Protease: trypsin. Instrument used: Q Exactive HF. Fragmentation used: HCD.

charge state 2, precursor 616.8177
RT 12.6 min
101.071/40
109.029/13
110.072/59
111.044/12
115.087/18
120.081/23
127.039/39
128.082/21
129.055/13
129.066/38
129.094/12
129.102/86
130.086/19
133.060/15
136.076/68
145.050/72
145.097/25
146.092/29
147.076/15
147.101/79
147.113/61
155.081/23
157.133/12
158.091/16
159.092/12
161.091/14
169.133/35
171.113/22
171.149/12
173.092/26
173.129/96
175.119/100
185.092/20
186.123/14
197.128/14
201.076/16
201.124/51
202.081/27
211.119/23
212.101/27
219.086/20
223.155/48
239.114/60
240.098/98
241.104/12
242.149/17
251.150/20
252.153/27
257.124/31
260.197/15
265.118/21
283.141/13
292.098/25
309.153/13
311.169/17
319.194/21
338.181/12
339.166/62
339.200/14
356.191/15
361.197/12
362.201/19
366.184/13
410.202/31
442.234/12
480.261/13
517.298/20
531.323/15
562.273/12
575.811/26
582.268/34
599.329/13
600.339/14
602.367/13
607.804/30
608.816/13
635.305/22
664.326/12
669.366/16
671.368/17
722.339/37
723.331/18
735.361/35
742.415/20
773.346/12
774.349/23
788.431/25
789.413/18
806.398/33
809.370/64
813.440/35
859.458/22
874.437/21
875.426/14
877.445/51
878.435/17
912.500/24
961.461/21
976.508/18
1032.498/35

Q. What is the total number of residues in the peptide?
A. Length: 11 residues.

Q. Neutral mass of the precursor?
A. That works out to 1231.621 Da: (m/z − 1.00728) × 2.

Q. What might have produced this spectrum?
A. QQVAAAM(ox)EQLK
Confidence: 0.99

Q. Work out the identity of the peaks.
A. 101.071 is a1 | 129.102 is y1-H2O | 130.086 is y1-NH3 | 147.113 is y1 | 239.114 is b2-H2O | 240.098 is b2-NH3 | 242.149 is VAA internal | 257.124 is b2 | 260.197 is y2 | 338.181 is b3-H2O | 339.166 is b3-NH3 | 356.191 is b3 | 410.202 is b4-NH3 | 480.261 is b5-H2O | 517.298 is y4 | 607.804 is p-H2O^2 | 664.326 is y5 | 671.368 is y6-CH4SO | 735.361 is y6 | 806.398 is y7 | 813.440 is y8-CH4SO | 877.445 is y8 | 976.508 is y9

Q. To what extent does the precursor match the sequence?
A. The error is -1.8 ppm, given a calculated m/z of 616.8188.

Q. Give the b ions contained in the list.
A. b2 and b3.